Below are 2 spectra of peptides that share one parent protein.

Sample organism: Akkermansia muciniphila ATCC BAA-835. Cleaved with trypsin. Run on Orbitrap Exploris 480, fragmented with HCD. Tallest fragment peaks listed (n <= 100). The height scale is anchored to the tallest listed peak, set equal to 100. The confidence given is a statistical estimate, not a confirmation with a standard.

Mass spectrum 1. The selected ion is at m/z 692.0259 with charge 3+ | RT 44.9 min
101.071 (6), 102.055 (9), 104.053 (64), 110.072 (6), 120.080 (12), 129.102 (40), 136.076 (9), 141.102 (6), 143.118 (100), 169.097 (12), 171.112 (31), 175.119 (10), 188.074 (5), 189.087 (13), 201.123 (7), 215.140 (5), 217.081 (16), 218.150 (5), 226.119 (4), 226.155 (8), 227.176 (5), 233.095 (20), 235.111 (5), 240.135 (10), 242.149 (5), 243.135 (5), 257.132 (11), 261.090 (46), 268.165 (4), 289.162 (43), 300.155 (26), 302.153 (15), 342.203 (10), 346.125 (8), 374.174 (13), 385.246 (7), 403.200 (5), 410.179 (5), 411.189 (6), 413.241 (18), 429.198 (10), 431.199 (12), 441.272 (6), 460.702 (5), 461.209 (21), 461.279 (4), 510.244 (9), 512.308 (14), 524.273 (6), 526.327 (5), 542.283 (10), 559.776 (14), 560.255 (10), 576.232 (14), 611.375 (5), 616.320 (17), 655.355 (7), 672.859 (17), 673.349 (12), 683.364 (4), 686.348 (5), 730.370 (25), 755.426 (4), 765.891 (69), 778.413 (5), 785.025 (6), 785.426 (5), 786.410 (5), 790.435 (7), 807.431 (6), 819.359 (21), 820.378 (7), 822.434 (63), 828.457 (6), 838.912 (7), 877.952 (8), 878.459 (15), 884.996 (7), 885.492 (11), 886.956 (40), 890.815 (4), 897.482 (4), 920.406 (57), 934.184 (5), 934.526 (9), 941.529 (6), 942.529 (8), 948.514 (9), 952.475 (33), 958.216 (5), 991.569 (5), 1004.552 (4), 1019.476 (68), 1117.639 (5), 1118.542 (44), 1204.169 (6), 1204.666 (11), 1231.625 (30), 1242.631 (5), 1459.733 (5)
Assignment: GIMELADILVVTKDDGDNR 0.90
Fragment matches: 102.055 is imm(E), 104.053 is imm(M), 143.118 is a2, 171.112 is b2, 175.119 is y1, 201.123 is internal VT, 215.140 is internal EL-CO, 227.176 is internal IL, 233.095 is internal ME-CO, 243.135 is internal EL, 261.090 is internal ME, 289.162 is y2, 300.155 is internal LAD, 302.153 is b3, 342.203 is internal DIL, 374.174 is internal IME, 403.200 is a4, 410.179 is y7 2+, 413.241 is internal LADI, 429.198 is internal ELAD, 431.199 is b4, 441.272 is internal DILV, 460.702 is y8 2+, 461.209 is y4, 510.244 is y9 2+, 559.776 is y10 2+, 576.232 is y5, 616.320 is y11 2+, 672.859 is y12 2+, 686.348 is p-NH3 3+, 730.370 is y13 2+, 765.891 is y14 2+, 807.431 is b15 2+, 819.359 is y7, 822.434 is y15 2+, 877.952 is y16-H2O 2+, 878.459 is y16-H2O 2+ isotope, 886.956 is y16 2+, 920.406 is y8, 952.475 is y17 2+, 1019.476 is y9, 1118.542 is y10, 1231.625 is y11, 1459.733 is y13

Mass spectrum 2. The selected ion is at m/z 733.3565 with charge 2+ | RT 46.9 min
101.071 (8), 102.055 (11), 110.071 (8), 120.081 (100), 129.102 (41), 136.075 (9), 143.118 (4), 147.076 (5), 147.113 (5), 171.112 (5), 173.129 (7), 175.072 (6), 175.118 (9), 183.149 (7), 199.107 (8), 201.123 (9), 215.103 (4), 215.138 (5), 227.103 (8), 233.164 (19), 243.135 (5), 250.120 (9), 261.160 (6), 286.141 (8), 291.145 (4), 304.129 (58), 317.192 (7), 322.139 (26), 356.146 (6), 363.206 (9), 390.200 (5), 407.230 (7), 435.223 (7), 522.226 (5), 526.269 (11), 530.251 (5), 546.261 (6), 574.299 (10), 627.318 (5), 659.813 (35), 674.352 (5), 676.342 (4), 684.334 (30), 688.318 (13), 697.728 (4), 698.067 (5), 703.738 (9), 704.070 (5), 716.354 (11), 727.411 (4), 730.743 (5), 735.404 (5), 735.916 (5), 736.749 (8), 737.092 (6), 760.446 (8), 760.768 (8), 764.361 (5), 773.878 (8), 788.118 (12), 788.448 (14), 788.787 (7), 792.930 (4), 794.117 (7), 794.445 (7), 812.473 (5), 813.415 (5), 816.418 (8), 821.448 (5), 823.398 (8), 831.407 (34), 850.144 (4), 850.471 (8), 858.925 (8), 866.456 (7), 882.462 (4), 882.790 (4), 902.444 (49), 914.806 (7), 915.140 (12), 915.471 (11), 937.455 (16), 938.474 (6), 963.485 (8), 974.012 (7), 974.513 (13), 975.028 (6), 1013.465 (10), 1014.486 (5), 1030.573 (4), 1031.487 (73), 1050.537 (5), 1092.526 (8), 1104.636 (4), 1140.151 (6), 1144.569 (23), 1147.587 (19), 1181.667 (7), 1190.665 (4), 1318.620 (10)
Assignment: SSFIEAFGTYLCK 0.99
Fragment matches: 102.055 is imm(E), 120.081 is imm(F), 129.102 is y1-H2O, 136.075 is imm(Y), 147.076 is a2, 147.113 is y1, 175.072 is b2, 215.138 is internal IE-CO, 233.164 is internal FI-CO, 243.135 is internal IE, 250.120 is y2, 261.160 is internal FI, 304.129 is b3-H2O, 322.139 is b3, 363.206 is y3, 390.200 is internal FIE, 407.230 is a4, 435.223 is b4, 526.269 is y4, 546.261 is b5-H2O, 627.318 is y5, 684.334 is y6, 764.361 is b7-H2O, 831.407 is y7, 902.444 is y8, 1013.465 is y9-H2O, 1031.487 is y9, 1144.569 is y10

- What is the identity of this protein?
  LAO/AO transport system ATPase (Amuc_2020, B2UP59).

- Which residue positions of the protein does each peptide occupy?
  SSFIEAFGTYLCK (75-87), GIMELADILVVTKDDGDNR (196-214).

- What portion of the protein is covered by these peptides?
  Residues covered: 32; residues in the protein: 339; coverage: 9%.